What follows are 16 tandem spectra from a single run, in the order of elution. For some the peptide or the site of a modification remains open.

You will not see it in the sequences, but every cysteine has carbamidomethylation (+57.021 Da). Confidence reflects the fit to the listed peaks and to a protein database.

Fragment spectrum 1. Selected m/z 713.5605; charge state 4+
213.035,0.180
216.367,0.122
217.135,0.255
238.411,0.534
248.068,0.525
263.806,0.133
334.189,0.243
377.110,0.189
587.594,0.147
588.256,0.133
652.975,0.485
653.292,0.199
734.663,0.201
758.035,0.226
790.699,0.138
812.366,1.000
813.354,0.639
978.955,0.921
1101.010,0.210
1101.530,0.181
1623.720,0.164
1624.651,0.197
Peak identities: y14 = 1623.720, y14++ = 812.366, y15+++ +H = 587.594, y17++ +PV = 978.955, y17+++ = 652.975, y19++ +PF = 1101.010, y20+++ +A = 758.035, b2 +SC = 248.068, b3 +E = 377.110, int PVH = 334.189
Proposed peptide: SCESDAPFPVHPGTSECCTKEGLER via the M+1 peak (0.90)
Mods: only the fixed ones | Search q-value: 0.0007 | Species: Rattus norvegicus

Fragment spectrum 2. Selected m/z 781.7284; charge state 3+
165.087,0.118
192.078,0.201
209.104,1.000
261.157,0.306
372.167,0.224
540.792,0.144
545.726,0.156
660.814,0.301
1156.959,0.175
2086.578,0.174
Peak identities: y2 +NK = 261.157, b2 +AH = 209.104, b3 +Y = 372.167
Proposed peptide: AHYGGFTVQTEANKYQVSVNK via the M+2 peak (0.60)

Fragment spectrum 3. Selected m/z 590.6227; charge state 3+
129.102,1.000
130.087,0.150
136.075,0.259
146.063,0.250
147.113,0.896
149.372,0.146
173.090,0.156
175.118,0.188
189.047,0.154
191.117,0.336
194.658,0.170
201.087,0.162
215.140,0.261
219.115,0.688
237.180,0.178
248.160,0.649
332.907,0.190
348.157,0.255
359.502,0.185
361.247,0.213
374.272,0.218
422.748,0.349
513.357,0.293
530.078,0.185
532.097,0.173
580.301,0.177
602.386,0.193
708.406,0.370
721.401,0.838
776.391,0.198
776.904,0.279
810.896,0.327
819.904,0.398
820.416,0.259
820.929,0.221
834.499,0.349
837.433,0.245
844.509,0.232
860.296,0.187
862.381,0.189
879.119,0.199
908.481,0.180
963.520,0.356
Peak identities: y1 +K = 147.113, y2 +T = 248.160, y3 +I = 361.247, y6 +FAE = 708.406, y7 +E = 837.433, y8 +A = 908.481, y13++ = 776.391, y14++ +S = 819.904, b7 = 862.381, y1-H2O = 129.102, y1-NH3 = 130.087, y7-NH3 = 820.416, y14-H2O++ = 810.896, int AEF = 348.157
Proposed peptide: MSQRFPN(deam)AEFAEITK (0.75); MSQ(deam)RFPNAEFAEITK (0.20)
The fragments leave the site open.
Species: Rattus norvegicus

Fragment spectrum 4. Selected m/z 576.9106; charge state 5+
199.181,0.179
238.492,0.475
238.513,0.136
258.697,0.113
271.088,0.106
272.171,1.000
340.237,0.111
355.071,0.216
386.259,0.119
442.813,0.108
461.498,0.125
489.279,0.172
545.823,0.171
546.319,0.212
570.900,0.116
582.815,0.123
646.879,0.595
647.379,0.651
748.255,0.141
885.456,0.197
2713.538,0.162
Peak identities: y8++ = 489.279, y9++ +I = 545.823, y11++ +TT = 646.879, b8 = 885.456, y11++ 13C = 647.379
Proposed peptide: AQESKDILVTSEDGITTITFNRPSKK via the M+2 peak (0.60)

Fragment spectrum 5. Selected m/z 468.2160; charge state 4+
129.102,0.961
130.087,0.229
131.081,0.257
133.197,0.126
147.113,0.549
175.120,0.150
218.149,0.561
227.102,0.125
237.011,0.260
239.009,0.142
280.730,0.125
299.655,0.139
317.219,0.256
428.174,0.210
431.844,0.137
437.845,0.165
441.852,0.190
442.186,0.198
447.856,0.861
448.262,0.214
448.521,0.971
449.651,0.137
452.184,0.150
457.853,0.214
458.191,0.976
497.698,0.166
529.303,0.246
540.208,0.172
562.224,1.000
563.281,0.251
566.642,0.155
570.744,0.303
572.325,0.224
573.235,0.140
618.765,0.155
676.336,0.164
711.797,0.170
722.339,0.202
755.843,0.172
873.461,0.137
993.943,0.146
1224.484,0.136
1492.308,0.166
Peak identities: y1 +K = 147.113, y2 +A = 218.149, y3 +V = 317.219, y4 +M = 448.262, y5 +D = 563.281, y10++ = 570.744, b9++ = 497.698, b10++ +E = 562.224, b11++ +L = 618.765, b13++ +AD = 711.797, y1-H2O = 129.102, y1-NH3 = 130.087
Proposed peptide: TKMPNASPEELADMVAK with a calcium ion in place of two protons (+37.947 Da); the site is not settled (0.90)
Species: Rattus norvegicus

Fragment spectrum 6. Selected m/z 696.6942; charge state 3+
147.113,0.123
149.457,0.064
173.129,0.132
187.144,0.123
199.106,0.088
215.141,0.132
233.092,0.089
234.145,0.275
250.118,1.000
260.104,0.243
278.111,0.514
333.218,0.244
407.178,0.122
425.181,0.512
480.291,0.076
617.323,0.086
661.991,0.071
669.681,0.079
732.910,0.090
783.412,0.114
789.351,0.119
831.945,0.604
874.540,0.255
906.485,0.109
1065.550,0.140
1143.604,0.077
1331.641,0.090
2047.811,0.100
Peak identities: y1 +K = 147.113, y2 +S = 234.145, y3 +V = 333.218, y4 +F = 480.291, y8 = 874.540, y14++ = 732.910, y15++ +T = 783.412, y16++ +P = 831.945, b2 +NY = 278.111, b3 +F = 425.181, b2-H2O = 260.104, b3-H2O = 407.178, a2 = 250.118, int PT = 199.106
Proposed peptide: NYFPTSGGCTKPAIIFVSK via the M+1 peak (0.99)
Mods: only the fixed ones | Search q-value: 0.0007 | Species: Rattus norvegicus

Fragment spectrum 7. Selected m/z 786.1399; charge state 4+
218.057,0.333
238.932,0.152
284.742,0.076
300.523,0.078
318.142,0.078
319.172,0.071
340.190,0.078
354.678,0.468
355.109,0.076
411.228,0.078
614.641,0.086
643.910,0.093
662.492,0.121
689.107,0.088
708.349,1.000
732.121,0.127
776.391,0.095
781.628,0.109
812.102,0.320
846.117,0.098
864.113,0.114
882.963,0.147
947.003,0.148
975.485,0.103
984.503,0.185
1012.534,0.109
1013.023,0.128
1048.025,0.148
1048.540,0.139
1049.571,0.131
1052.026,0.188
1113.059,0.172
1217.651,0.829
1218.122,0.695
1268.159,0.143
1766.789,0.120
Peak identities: y5 = 708.349, y5++ = 354.678, y6++ +L = 411.228, y7 +Y = 984.503, y14++ = 882.963, y15++ +K = 947.003, y16++ +M = 1012.534, y17++ +A = 1048.025, y20++ +PLE = 1217.651, y20+++ = 812.102, y21++ +T = 1268.159, b2 +CG = 218.057, p-NH3++++ = 781.628, int PLE = 340.190
Proposed peptide: CGPGYATPLEAMKGPREEIVYLPCIYR via the M+1 peak (0.90)
Mods: only the fixed ones | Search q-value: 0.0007 | Species: Rattus norvegicus

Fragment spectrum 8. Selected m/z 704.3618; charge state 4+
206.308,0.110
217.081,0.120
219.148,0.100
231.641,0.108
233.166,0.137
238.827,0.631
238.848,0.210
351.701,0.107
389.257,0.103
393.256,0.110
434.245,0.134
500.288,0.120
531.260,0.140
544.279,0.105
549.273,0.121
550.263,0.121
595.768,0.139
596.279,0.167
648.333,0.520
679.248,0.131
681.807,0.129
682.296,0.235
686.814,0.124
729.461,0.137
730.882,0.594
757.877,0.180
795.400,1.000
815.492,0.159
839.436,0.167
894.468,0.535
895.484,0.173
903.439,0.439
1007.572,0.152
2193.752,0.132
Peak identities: y3 +WTK = 434.245, y4 +D = 549.273, y5 +V = 648.333, y6 +F = 795.400, y7 +V = 894.468, y8 +I = 1007.572, b3 +KIF = 389.257, b7 = 815.492, b13++ = 730.882, b16++ +ESE = 903.439, y4-H2O = 531.260, b4-NH3 = 500.288, int ES = 217.081
Proposed peptide: KIFQQAVKDVGMDESEIVFVDWTK via the M+2 peak (0.90)
Mods: none | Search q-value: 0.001 | Species: Rattus norvegicus

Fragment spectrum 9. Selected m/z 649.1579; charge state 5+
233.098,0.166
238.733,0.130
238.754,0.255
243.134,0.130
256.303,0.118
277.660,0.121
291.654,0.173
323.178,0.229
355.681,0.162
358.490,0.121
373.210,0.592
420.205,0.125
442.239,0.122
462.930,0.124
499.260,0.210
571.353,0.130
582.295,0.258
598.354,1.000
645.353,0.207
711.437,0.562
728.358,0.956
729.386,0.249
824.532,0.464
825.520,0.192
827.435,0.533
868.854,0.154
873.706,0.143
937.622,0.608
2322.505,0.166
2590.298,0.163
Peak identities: y3 +PEK = 373.210, y5 +PK = 598.354, y6 +L = 711.437, y7 +I = 824.532, b4 = 442.239, b5 +G = 499.260, b7 +TQ = 728.358, b8 +V = 827.435, b16+++ = 582.295, b6-H2O++ = 291.654, b7-H2O++ = 355.681, p-H2O^5 = 645.353, int LE = 243.134
Proposed peptide: RVGEGTQVLEMPFKGDDITMVLILPKPEK via the M+1 peak (0.90)
Mods: none | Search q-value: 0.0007

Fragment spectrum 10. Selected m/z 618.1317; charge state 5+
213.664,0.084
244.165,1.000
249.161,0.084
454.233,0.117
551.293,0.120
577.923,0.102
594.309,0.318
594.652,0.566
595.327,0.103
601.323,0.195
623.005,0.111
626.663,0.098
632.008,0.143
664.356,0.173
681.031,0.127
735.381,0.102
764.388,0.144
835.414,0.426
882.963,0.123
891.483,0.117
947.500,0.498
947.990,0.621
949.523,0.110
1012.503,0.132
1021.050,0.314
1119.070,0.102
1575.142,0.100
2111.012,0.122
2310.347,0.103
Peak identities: y2 +PK = 244.165, y5 +IED = 601.323, y6 +Y = 764.388, b7 = 835.414, b11++ = 664.356, b14+++ +PLN = 551.293, b15+++ +E = 594.309, b16++ +L = 947.500, b16+++ = 632.008, b17++ +F = 1021.050, b17+++ = 681.031, int PLNE = 454.233
Proposed peptide: FRVVSMDKNLHPLNELFPLAYIEDPK via the M+1 peak (0.90)
Mods: none | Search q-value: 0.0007

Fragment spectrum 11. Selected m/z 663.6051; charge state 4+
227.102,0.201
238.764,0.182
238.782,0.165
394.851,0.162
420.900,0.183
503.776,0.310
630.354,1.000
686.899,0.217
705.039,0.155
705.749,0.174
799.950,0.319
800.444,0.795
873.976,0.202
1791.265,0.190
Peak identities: y9++ = 503.776, y12++ +PGV = 630.354, y13++ +L = 686.899, y15++ +PE = 799.950, int PE = 227.102
Proposed peptide: FSANVSWLFPELPGVPERLHAAGR via the M+1 peak (0.60)

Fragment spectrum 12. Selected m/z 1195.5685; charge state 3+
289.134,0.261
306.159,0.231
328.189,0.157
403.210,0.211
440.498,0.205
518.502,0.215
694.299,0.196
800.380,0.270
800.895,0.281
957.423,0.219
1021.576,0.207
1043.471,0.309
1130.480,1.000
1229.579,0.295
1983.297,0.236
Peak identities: y4 = 403.210, y9 = 1043.471, y10 +S = 1130.480, y11 +V = 1229.579, b6 = 694.299, b13++ = 800.380, a2 = 306.159, int VID = 328.189
Proposed peptide: WFSEGSKPFIYQEVIDLGGEAVSSNEYFGNGR via the M+2 peak (0.60)

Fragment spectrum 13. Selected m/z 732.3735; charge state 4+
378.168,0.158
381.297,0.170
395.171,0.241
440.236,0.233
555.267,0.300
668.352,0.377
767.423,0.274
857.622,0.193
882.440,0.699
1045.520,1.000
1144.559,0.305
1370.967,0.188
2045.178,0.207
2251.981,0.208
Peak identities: y3 +QHR = 440.236, y4 +D = 555.267, y5 +L = 668.352, y6 +V = 767.423, y7 +D = 882.440, y8 +Y = 1045.520, y9 +V = 1144.559, b3-NH3 = 395.171, int YVD = 378.168
Proposed peptide: QPWFAGNKITYVDFLVYDVLDQHR via the M+2 peak (0.65); QPWFAGN(deam)KITYVDFLVYDVLDQHR via the M+1 peak (0.15); Q(deam)PWFAGNKITYVDFLVYDVLDQHR via the M+1 peak (0.10)
The extra dalton could be deamidation or an isotope peak.

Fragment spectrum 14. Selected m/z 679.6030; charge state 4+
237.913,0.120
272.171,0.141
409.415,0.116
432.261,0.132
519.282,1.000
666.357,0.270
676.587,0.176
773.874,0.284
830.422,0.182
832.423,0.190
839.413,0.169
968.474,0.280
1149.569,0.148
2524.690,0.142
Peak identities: y4 = 432.261, y5 +S = 519.282, y6 +F = 666.357, y22+++ = 832.423, b14++ = 839.413, b13-H2O++ = 773.874, b14-H2O++ = 830.422
Proposed peptide: AFWLDISHNHLETLAEGLFSSLGR via the M+2 peak (0.60)

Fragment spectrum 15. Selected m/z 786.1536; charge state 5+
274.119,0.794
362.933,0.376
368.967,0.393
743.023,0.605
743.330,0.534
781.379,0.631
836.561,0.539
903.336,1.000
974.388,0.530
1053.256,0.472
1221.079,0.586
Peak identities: y5 = 743.330, y6 +C = 903.336, y7 +A = 974.388
Proposed peptide: GCFVGFDLAHAVGNVELHLHDWDVDFACWCSYK via the M+2 peak (0.55); GCFVGFDLAHAVGN(deam)VELHLHDWDVDFACWCSYK via the M+1 peak (0.05)
The extra dalton could be deamidation or an isotope peak.

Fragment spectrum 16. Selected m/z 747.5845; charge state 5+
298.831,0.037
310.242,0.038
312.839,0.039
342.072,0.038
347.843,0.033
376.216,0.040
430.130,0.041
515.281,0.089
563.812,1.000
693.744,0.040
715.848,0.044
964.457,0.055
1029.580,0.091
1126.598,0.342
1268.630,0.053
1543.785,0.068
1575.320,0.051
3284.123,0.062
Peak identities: y10++ = 515.281, y11 +P = 1126.598, y11++ = 563.812, b9 = 964.457
Proposed peptide: ALIDMYAEGVADLDEIVLHYPYIPPGEKEASLAK via the M+3 peak (0.60)

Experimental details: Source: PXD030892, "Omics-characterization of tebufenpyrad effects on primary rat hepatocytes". Species sampled: Rattus norvegicus. Cells lysed in IP lysis buffer; media proteins acetone-precipitated; urea denaturation, TCEP reduction, iodoacetamide alkylation, trypsin digestion, C18 tip desalting; LC-MS/MS on Q Exactive. The protease used was trypsin. These spectra were measured on Q Exactive.